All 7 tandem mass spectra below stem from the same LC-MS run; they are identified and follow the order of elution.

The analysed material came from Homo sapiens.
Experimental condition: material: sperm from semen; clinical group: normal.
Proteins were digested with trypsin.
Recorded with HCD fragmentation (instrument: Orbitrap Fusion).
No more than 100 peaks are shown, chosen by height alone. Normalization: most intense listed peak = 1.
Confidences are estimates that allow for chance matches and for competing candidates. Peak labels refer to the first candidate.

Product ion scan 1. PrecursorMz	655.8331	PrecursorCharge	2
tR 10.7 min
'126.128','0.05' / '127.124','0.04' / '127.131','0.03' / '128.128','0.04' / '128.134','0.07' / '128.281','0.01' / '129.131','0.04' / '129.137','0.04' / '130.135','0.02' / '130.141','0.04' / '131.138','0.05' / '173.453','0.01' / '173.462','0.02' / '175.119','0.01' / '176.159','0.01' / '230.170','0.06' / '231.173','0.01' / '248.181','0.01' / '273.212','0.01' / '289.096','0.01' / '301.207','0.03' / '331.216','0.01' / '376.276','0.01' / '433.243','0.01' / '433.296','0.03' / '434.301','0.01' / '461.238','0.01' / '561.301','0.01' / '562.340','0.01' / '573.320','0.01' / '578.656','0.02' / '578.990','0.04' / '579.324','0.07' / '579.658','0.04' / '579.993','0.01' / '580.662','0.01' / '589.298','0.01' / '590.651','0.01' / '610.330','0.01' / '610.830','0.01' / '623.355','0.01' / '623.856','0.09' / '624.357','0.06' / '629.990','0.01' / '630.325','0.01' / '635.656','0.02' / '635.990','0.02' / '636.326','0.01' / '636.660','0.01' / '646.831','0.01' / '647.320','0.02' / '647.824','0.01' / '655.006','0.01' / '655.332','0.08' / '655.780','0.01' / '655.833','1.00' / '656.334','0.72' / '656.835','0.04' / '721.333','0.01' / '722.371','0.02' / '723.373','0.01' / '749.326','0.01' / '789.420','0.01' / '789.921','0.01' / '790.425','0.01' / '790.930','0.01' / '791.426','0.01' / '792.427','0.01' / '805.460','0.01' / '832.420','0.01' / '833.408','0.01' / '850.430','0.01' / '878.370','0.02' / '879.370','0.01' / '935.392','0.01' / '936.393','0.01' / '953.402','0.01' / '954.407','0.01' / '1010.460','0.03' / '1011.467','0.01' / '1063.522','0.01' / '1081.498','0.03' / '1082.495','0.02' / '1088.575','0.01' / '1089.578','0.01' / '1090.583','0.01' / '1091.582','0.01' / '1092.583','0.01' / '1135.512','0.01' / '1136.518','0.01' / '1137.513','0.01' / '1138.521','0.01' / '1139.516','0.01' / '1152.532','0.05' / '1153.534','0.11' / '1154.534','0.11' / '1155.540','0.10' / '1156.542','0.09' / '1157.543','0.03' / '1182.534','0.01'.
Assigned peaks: y1 +K(+229.16) at 376.28 | y2 +G at 433.30 | y3 +E at 562.34 | y4 +C(+57.02) at 722.37 | y5 +Q at 850.43 | y6 +C(+57.02) at 1010.46 | b1 +(+229.16)-A at 301.21 | b2 +C(+57.02) at 461.24 | b3 +Q at 589.30 | b4 +C(+57.02) at 749.33 | b5 +E at 878.37 | b6 +G at 935.39 | y5-H2O at 832.42 | y5-NH3 at 833.41 | a1 at 273.21 | a2 at 433.24 | a3 at 561.30 | a4 at 721.33 | parent-H2O^2 at 646.83 | parent-NH3^2 at 647.32 | parent^2 at 655.83 | whole tag at 230.17 | tag reporter at 126.13 | tag reporter at 127.12 | tag reporter at 127.13 | tag reporter at 128.13 | tag reporter at 128.13 | tag reporter at 129.13 | tag reporter at 129.14 | tag reporter at 130.14 | tag reporter at 130.14 | tag reporter at 131.14 | whole tag isotope at 231.17 | y2 isotope at 434.30 | parent-NH3^2 isotope at 647.82 | parent^2 isotope at 656.33 | parent^2 2nd isotope at 656.84 | y4 isotope at 723.37 | b5 isotope at 879.37 | b6 isotope at 936.39 | y6 isotope at 1011.47
What it could be: {"(+229.16)-AC(+57.02)QC(+57.02)EGK(+229.16)": "99%"}
Formula: C47[13C]8H93N13[15N]2O17S2
Backbone bonds with an ion: 6 of 6
Residues the ladder does not order: none

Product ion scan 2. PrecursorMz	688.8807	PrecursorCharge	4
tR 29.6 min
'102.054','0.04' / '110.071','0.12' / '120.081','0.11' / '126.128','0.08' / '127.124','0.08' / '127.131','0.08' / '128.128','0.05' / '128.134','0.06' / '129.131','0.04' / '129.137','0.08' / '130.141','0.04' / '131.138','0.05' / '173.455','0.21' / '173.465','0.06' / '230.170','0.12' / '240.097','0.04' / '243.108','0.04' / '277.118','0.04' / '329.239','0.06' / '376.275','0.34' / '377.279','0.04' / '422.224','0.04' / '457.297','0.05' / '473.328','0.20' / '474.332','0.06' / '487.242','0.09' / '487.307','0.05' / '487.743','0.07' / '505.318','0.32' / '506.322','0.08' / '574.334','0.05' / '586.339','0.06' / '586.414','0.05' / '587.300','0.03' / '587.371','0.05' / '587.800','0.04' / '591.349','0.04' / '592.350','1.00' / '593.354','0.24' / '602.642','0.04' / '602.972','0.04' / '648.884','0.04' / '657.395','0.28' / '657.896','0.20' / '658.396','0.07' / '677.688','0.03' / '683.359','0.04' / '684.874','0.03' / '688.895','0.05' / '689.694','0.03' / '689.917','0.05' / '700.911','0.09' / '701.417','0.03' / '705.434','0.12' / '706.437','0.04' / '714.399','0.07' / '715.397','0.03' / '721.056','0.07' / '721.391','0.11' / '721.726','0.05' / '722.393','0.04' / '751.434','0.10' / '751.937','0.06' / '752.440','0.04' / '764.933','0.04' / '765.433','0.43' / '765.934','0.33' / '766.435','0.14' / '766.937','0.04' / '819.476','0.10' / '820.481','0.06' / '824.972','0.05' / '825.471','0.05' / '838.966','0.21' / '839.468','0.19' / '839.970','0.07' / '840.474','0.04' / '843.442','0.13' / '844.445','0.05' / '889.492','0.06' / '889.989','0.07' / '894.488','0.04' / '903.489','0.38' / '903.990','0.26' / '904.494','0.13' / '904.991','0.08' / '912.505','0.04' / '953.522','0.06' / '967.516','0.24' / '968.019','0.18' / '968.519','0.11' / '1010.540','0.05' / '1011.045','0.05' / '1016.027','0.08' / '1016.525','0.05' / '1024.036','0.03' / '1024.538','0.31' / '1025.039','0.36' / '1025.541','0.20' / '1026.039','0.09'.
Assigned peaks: y1 +K(+229.16) at 376.28 | y2 +E at 505.32 | y3 +S at 592.35 | y4 +L at 705.43 | y5 +N at 819.48 | b1 +(+229.16)-V at 329.24 | b2 +Q at 457.30 | b3 +E at 586.34 | b4 +Q at 714.40 | b5 +E at 843.44 | b7^2 +LK(+229.16) at 657.40 | b8^2 +S at 700.91 | b9^2 +E at 765.43 | b10^2 +F at 838.97 | b11^2 +E at 903.49 | b12^2 +Q at 967.52 | b13^2 +N at 1024.54 | y2-H2O at 487.31 | y11-H2O^2 at 889.99 | b7-NH3^2 at 648.88 | b11-H2O^2 at 894.49 | b13-NH3^2 at 1016.03 | QN internal at 243.11 | EF internal at 277.12 | imm. E at 102.05 | imm. F at 120.08 | whole tag at 230.17 | tag reporter at 126.13 | tag reporter at 127.12 | tag reporter at 127.13 | tag reporter at 128.13 | tag reporter at 128.13 | tag reporter at 129.13 | tag reporter at 129.14 | tag reporter at 130.14 | tag reporter at 131.14 | y1 isotope at 377.28 | y2 isotope at 506.32 | y3 isotope at 593.35 | b7^2 isotope at 657.90 | b7^2 2nd isotope at 658.40 | b8^2 isotope at 701.42 | y4 isotope at 706.44 | b4 isotope at 715.40 | b9^2 isotope at 765.93 | b9^2 2nd isotope at 766.44 | b9^2 3rd isotope at 766.94 | y5 isotope at 820.48 | b10^2 isotope at 839.47 | b10^2 2nd isotope at 839.97 | b10^2 3rd isotope at 840.47 | b5 isotope at 844.45 | b11^2 isotope at 903.99 | b11^2 2nd isotope at 904.49 | b11^2 3rd isotope at 904.99 | b12^2 isotope at 968.02 | b12^2 2nd isotope at 968.52 | b13-NH3^2 isotope at 1016.53 | b13^2 isotope at 1025.04 | b13^2 2nd isotope at 1025.54 | b13^2 3rd isotope at 1026.04
What it could be: {"(+229.16)-VQEQELK(+229.16)SEFEQNLSEK(+229.16)": "99%"}
Formula: C112[13C]12H201N26[15N]3O40
Backbone bonds with an ion: 15 of 16
Residues the ladder does not order: L6-K7

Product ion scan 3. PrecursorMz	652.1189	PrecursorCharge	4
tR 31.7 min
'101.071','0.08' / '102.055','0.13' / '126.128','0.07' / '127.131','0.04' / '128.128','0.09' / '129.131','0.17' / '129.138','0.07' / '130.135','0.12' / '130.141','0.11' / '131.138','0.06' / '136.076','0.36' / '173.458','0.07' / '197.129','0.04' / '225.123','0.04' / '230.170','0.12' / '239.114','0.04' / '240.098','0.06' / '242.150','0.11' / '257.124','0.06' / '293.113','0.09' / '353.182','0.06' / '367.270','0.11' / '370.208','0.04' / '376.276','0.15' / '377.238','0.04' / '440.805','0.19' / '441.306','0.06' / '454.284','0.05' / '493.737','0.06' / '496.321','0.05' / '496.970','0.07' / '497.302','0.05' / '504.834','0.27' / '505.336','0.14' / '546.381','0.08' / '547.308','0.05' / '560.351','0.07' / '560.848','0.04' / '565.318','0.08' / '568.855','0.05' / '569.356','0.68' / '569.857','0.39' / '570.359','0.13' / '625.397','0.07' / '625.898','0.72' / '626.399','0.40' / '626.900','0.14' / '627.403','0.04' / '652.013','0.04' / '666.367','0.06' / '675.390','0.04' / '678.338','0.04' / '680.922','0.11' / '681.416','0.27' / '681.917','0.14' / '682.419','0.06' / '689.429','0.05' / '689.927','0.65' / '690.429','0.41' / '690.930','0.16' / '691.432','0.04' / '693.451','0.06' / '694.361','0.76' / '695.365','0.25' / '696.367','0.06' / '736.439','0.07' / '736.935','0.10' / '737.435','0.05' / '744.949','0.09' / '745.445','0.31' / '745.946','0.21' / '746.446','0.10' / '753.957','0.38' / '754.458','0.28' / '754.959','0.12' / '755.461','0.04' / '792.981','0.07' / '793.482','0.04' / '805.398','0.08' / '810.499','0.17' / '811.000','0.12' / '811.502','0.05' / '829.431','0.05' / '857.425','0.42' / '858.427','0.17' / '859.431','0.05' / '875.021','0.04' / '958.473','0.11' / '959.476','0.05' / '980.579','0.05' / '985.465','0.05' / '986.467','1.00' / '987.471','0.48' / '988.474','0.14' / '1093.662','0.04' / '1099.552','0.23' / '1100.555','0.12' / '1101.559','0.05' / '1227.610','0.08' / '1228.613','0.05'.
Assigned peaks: y1 +K(+229.16) at 376.28 | y2^2 +K(+229.16) at 367.27 | y3^2 +F at 440.81 | y4^2 +Q at 504.83 | y5^2 +E at 569.36 | y6^2 +L at 625.90 | y7^2 +Q at 689.93 | y8^2 +Q at 753.96 | y9^2 +L at 810.50 | y10^2 +E at 875.02 | b1 +(+229.16)-F at 377.24 | b3 +ST at 565.32 | b4 +E at 694.36 | b5 +Y at 857.43 | b6 +E at 986.47 | b7 +L at 1099.55 | b8 +Q at 1227.61 | y4-NH3^2 at 496.32 | y5-H2O^2 at 560.35 | y7-H2O^2 at 680.92 | y7-NH3^2 at 681.42 | y8-H2O^2 at 744.95 | y8-NH3^2 at 745.45 | b3-H2O at 547.31 | a4 at 666.37 | a5 at 829.43 | a6 at 958.47 | LQ internal at 242.15 | QQ internal at 257.12 | EY internal at 293.11 | LQQ internal at 370.21 | FK(+229.16) internal at 505.34 | imm. Q at 101.07 | imm. E at 102.06 | imm. Y at 136.08 | whole tag at 230.17 | tag reporter at 126.13 | tag reporter at 127.13 | tag reporter at 128.13 | tag reporter at 129.13 | tag reporter at 129.14 | tag reporter at 130.14 | tag reporter at 130.14 | tag reporter at 131.14 | y3^2 isotope at 441.31 | y5-H2O^2 isotope at 560.85 | y5^2 isotope at 569.86 | y5^2 2nd isotope at 570.36 | y6^2 isotope at 626.40 | y6^2 2nd isotope at 626.90 | y6^2 3rd isotope at 627.40 | y7-NH3^2 isotope at 681.92 | y7-NH3^2 2nd isotope at 682.42 | y7^2 isotope at 690.43 | y7^2 2nd isotope at 690.93 | y7^2 3rd isotope at 691.43 | b4 isotope at 695.37 | b4 2nd isotope at 696.37 | y8-NH3^2 isotope at 745.95 | y8-NH3^2 2nd isotope at 746.45 | y8^2 isotope at 754.46 | y8^2 2nd isotope at 754.96 | y8^2 3rd isotope at 755.46 | y9^2 isotope at 811.00 | y9^2 2nd isotope at 811.50 | b5 isotope at 858.43 | b5 2nd isotope at 859.43 | a6 isotope at 959.48 | b6 isotope at 987.47 | b6 2nd isotope at 988.47 | b7 isotope at 1100.56 | b7 2nd isotope at 1101.56 | b8 isotope at 1228.61
What it could be: {"(+229.16)-FSTEYELQQLEQFK(+229.16)K(+229.16)": "99%"}
Formula: C112[13C]12H192N23[15N]3O34
Backbone bonds with an ion: 13 of 14
Residues the ladder does not order: S2-T3

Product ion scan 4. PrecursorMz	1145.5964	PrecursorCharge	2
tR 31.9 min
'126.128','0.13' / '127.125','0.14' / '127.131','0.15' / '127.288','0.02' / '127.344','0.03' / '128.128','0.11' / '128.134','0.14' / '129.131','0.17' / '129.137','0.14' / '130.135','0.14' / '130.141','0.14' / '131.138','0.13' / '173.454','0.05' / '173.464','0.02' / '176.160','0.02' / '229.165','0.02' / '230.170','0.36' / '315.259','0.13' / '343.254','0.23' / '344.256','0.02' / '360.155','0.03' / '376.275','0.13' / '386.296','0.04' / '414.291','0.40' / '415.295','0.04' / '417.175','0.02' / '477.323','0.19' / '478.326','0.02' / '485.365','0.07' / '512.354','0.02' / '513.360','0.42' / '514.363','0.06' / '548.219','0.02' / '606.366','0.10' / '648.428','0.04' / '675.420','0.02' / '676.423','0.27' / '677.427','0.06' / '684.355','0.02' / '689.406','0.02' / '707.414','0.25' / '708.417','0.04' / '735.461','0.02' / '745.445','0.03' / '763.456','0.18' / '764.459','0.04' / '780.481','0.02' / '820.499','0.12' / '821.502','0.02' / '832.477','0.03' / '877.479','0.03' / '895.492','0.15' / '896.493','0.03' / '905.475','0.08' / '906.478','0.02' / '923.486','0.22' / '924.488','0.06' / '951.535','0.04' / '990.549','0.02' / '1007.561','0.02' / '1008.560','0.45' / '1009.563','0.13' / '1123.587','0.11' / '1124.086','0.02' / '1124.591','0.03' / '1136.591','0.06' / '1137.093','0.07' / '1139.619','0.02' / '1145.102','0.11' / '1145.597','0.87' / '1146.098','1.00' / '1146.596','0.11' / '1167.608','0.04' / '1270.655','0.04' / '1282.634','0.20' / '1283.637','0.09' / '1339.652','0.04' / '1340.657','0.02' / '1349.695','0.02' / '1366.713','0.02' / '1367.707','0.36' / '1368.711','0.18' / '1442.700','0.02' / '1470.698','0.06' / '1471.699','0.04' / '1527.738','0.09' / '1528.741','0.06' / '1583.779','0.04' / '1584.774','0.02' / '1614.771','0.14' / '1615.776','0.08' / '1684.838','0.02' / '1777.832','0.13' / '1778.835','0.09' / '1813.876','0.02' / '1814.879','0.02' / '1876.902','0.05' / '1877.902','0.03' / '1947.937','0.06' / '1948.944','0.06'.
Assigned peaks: y1 +K(+229.16) at 376.28 | y2 +T at 477.32 | y3 +E at 606.37 | y4 +T at 707.41 | y5 +I at 820.50 | y6 +M at 951.54 | y7 +G at 1008.56 | y8 +D at 1123.59 | y9 +F at 1270.66 | y10 +P at 1367.71 | y10^2 at 684.36 | y11 +C(+57.02) at 1527.74 | y12 +S at 1614.77 | y13 +Y at 1777.83 | y14 +V at 1876.90 | y15 +A at 1947.94 | b1 +(+229.16)-I at 343.25 | b2 +A at 414.29 | b3 +V at 513.36 | b4 +Y at 676.42 | b5 +S at 763.46 | b6 +C(+57.02) at 923.49 | b8 +PF at 1167.61 | b9 +D at 1282.63 | b10 +G at 1339.65 | b11 +M at 1470.70 | b12 +I at 1583.78 | b13 +T at 1684.84 | b14 +E at 1813.88 | y4-H2O at 689.41 | y7-H2O at 990.55 | y10-H2O at 1349.70 | b5-H2O at 745.45 | b6-H2O at 905.48 | a1 at 315.26 | a2 at 386.30 | a3 at 485.37 | a4 at 648.43 | a5 at 735.46 | a6 at 895.49 | a8 at 1139.62 | a11 at 1442.70 | parent-H2O^2 at 1136.59 | parent^2 at 1145.60 | PFD internal at 360.16 | PFDG internal at 417.18 | PFDGM internal at 548.22 | whole tag at 230.17 | tag reporter at 126.13 | tag reporter at 127.13 | tag reporter at 127.13 | tag reporter at 128.13 | tag reporter at 128.13 | tag reporter at 129.13 | tag reporter at 129.14 | tag reporter at 130.14 | tag reporter at 130.14 | tag reporter at 131.14 | b1 isotope at 344.26 | b2 isotope at 415.30 | y2 isotope at 478.33 | b3 isotope at 514.36 | b4 isotope at 677.43 | y4 isotope at 708.42 | b5 isotope at 764.46 | y5 isotope at 821.50 | a6 isotope at 896.49 | b6-H2O isotope at 906.48 | b6 isotope at 924.49 | y7 isotope at 1009.56 | y8 isotope at 1124.59 | parent-H2O^2 isotope at 1137.09 | parent^2 isotope at 1146.10 | parent^2 2nd isotope at 1146.60 | b9 isotope at 1283.64 | b10 isotope at 1340.66 | y10 isotope at 1368.71 | b11 isotope at 1471.70 | y11 isotope at 1528.74 | b12 isotope at 1584.77 | y12 isotope at 1615.78 | y13 isotope at 1778.84 | b14 isotope at 1814.88 | y14 isotope at 1877.90 | y15 isotope at 1948.94
What it could be: {"(+229.16)-IAVYSC(+57.02)PFDGMITETK(+229.16)": "99%"}
Formula: C97[13C]8H166N20[15N]2O30S2
Backbone bonds with an ion: 15 of 15
Residues the ladder does not order: none

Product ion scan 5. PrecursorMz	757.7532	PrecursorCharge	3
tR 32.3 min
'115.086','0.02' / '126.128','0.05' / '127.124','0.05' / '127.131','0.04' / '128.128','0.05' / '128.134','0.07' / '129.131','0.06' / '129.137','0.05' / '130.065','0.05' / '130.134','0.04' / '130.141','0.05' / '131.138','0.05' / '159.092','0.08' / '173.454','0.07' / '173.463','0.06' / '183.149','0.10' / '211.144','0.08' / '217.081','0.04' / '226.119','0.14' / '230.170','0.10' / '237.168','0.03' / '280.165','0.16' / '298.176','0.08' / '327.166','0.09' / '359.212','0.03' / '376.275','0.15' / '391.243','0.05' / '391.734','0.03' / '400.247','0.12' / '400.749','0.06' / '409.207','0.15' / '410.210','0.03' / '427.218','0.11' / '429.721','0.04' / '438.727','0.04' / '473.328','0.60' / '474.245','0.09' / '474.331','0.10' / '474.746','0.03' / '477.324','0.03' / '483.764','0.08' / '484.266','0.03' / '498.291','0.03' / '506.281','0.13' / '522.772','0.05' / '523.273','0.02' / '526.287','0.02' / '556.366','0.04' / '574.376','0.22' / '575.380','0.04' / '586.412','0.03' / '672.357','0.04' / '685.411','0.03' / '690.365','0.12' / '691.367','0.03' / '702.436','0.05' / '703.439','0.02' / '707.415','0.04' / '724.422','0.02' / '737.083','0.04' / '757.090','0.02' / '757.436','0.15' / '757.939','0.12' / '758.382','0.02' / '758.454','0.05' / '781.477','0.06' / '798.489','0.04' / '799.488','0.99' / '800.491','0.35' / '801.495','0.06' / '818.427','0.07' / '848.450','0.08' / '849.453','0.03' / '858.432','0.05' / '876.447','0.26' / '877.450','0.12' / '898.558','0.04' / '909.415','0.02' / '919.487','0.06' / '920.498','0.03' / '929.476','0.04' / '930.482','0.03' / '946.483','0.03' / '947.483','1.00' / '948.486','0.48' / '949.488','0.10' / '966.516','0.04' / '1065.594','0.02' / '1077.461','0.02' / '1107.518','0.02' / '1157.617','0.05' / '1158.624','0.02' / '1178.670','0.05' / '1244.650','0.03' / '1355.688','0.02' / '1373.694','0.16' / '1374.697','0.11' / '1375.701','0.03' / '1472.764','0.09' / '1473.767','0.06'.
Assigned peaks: y1 +K(+229.16) at 376.28 | y2 +P at 473.33 | y2^2 at 237.17 | y3 +T at 574.38 | y4 +Q at 702.44 | y5 +P at 799.49 | y5^2 at 400.25 | y6 +V at 898.56 | b1 +(+229.16)-E at 359.21 | b2 +F at 506.28 | b4 +PS at 690.37 | b5 +W at 876.45 | b6 +A at 947.48 | b8 +PL at 1157.62 | b9 +S at 1244.65 | b10 +E at 1373.69 | b11 +V at 1472.76 | y3-H2O at 556.37 | y4-NH3 at 685.41 | y5-H2O at 781.48 | y5-H2O^2 at 391.24 | y5-NH3^2 at 391.73 | b4-H2O at 672.36 | b5-H2O at 858.43 | b6-H2O at 929.48 | b10-H2O at 1355.69 | a5 at 848.45 | a6 at 919.49 | PL-CO internal at 183.15 | PL internal at 211.14 | SE internal at 217.08 | PQ internal at 226.12 | PLS-H2O internal at 280.17 | PLS internal at 298.18 | PQT internal at 327.17 | PLSE internal at 427.22 | PLSEV internal at 526.29 | imm. W at 159.09 | whole tag at 230.17 | tag reporter at 126.13 | tag reporter at 127.12 | tag reporter at 127.13 | tag reporter at 128.13 | tag reporter at 128.13 | tag reporter at 129.13 | tag reporter at 129.14 | tag reporter at 130.13 | tag reporter at 130.14 | tag reporter at 131.14 | y5^2 isotope at 400.75 | y2 isotope at 474.33 | y3 isotope at 575.38 | b4 isotope at 691.37 | y4 isotope at 703.44 | y5 isotope at 800.49 | y5 2nd isotope at 801.50 | a5 isotope at 849.45 | b5 isotope at 877.45 | a6 isotope at 920.50 | b6-H2O isotope at 930.48 | b6 isotope at 948.49 | b6 2nd isotope at 949.49 | b8 isotope at 1158.62 | b10 isotope at 1374.70 | b10 2nd isotope at 1375.70 | b11 isotope at 1473.77
What it could be: {"(+229.16)-EFPSWAPLSEVPQTPK(+229.16)": "99%"}
Formula: C101[13C]8H165N21[15N]2O29
Backbone bonds with an ion: 13 of 15
Residues the ladder does not order: P3-S4, P7-L8

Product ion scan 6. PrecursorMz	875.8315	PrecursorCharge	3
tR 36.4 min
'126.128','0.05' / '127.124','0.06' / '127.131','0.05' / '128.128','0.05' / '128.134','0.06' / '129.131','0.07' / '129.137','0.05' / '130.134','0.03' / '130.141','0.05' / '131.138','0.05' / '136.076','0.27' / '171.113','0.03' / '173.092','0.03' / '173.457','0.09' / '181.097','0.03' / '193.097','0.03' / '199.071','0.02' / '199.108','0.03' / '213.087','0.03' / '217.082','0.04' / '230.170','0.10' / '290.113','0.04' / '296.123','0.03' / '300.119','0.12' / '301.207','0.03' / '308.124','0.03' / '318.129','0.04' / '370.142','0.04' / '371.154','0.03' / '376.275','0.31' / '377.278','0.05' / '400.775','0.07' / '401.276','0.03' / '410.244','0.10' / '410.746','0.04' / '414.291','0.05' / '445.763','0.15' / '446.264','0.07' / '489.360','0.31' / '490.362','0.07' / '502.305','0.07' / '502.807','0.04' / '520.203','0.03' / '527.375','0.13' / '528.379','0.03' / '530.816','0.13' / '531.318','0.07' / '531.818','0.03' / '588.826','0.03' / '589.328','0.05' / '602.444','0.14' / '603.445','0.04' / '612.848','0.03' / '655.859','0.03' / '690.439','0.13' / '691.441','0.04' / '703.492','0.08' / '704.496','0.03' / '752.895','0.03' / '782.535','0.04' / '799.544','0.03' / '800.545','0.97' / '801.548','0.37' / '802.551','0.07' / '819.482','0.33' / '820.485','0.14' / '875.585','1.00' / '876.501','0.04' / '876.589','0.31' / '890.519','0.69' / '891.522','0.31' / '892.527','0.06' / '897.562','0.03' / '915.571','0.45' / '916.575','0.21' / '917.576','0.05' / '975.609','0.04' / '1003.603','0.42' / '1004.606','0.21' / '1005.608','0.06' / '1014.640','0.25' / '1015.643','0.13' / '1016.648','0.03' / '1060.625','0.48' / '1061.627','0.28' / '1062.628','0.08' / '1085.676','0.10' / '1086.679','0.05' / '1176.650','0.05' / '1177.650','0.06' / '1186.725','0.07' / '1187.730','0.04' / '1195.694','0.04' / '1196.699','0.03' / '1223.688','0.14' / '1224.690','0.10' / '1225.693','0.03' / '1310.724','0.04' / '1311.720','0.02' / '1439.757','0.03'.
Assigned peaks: y1 +K(+229.16) at 376.28 | y2 +L at 489.36 | y3 +L at 602.44 | y4 +T at 703.49 | y5 +P at 800.55 | y5^2 at 400.78 | y6 +D at 915.57 | y7 +V at 1014.64 | y8 +A at 1085.68 | y9 +T at 1186.73 | b1 +(+229.16)-A at 301.21 | b2 +L at 414.29 | b3 +L at 527.38 | b4 +Y at 690.44 | b5 +E at 819.48 | b6 +A at 890.52 | b7 +I at 1003.60 | b8 +G at 1060.63 | b9 +Y at 1223.69 | b10 +S at 1310.72 | b11 +E at 1439.76 | y5-H2O at 782.54 | y6-H2O at 897.56 | a7 at 975.61 | a9 at 1195.69 | IG internal at 171.11 | TA internal at 173.09 | PT-H2O internal at 181.10 | SE-H2O internal at 199.07 | PT internal at 199.11 | DP internal at 213.09 | SE internal at 217.08 | GYS-H2O internal at 290.11 | SET-H2O internal at 300.12 | GYS internal at 308.12 | SET internal at 318.13 | imm. Y at 136.08 | whole tag at 230.17 | tag reporter at 126.13 | tag reporter at 127.12 | tag reporter at 127.13 | tag reporter at 128.13 | tag reporter at 128.13 | tag reporter at 129.13 | tag reporter at 129.14 | tag reporter at 130.13 | tag reporter at 130.14 | tag reporter at 131.14 | y1 isotope at 377.28 | y5^2 isotope at 401.28 | y2 isotope at 490.36 | b3 isotope at 528.38 | y3 isotope at 603.45 | b4 isotope at 691.44 | y4 isotope at 704.50 | y5 isotope at 801.55 | y5 2nd isotope at 802.55 | b5 isotope at 820.49 | b6 isotope at 891.52 | b6 2nd isotope at 892.53 | y6 isotope at 916.58 | y6 2nd isotope at 917.58 | b7 isotope at 1004.61 | b7 2nd isotope at 1005.61 | y7 isotope at 1015.64 | y7 2nd isotope at 1016.65 | b8 isotope at 1061.63 | b8 2nd isotope at 1062.63 | y8 isotope at 1086.68 | y9 isotope at 1187.73 | a9 isotope at 1196.70 | b9 isotope at 1224.69 | b9 2nd isotope at 1225.69 | b10 isotope at 1311.72
What it could be: {"(+229.16)-ALLYEAIGYSETAVDPTLLK(+229.16)": "99%"}
Formula: C116[13C]8H199N23[15N]2O36
Backbone bonds with an ion: 19 of 19
Residues the ladder does not order: none

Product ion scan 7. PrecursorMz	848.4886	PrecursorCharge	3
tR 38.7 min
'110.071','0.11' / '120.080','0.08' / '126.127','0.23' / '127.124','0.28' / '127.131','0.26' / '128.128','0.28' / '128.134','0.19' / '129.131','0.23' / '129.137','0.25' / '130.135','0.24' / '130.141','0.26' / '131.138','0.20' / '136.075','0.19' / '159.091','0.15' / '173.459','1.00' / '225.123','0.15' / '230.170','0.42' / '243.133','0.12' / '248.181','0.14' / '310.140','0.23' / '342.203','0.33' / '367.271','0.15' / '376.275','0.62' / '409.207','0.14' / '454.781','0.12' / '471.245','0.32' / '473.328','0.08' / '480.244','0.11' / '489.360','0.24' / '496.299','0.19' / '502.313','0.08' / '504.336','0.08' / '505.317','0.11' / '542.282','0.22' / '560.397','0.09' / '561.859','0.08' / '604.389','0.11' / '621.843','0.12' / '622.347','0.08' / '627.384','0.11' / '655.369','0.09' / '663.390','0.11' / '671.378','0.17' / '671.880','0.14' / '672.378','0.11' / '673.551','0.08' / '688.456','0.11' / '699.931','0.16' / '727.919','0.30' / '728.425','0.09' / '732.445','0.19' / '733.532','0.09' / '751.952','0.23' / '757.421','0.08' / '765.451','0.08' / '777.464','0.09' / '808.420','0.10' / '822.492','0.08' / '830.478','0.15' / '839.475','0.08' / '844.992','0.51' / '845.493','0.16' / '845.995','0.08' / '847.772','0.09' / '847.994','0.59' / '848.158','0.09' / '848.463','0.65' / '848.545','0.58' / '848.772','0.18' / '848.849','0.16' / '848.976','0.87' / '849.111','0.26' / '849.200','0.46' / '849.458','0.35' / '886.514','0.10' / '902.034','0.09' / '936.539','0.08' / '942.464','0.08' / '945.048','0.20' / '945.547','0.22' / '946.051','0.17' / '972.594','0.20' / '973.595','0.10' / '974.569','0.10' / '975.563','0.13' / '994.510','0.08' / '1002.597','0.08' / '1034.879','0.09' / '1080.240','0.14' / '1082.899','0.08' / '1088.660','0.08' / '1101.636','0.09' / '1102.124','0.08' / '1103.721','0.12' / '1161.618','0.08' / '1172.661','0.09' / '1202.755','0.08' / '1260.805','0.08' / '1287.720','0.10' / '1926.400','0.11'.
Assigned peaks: y1 +K(+229.16) at 376.28 | y2 +K(+229.16) at 733.53 | y2^2 at 367.27 | y6 at 1103.72 | y10^2 at 751.95 | y11^2 +W at 844.99 | y13^2 +SL at 945.05 | y16^2 +EAI at 1101.64 | b2 +(+42.01)-SL at 243.13 | b3 +V at 342.20 | b4 +E at 471.25 | b5 +A at 542.28 | b6 +I at 655.37 | y13-NH3^2 at 936.54 | b2-H2O at 225.12 | imm. W at 159.09 | whole tag at 230.17 | tag reporter at 126.13 | tag reporter at 127.12 | tag reporter at 127.13 | tag reporter at 128.13 | tag reporter at 128.13 | tag reporter at 129.13 | tag reporter at 129.14 | tag reporter at 130.14 | tag reporter at 130.14 | tag reporter at 131.14 | y11^2 isotope at 845.49 | y11^2 2nd isotope at 846.00 | y13^2 isotope at 945.55 | y13^2 2nd isotope at 946.05
What it could be: {"(+42.01)-SLVEAISLWNEGVLAADK(+229.16)K(+229.16)": "99%"}
Formula: C110[13C]8H193N25[15N]2O34
Backbone bonds with an ion: 10 of 18
Residues the ladder does not order: S1-L2, S7-L8, N10-V13, L14-D17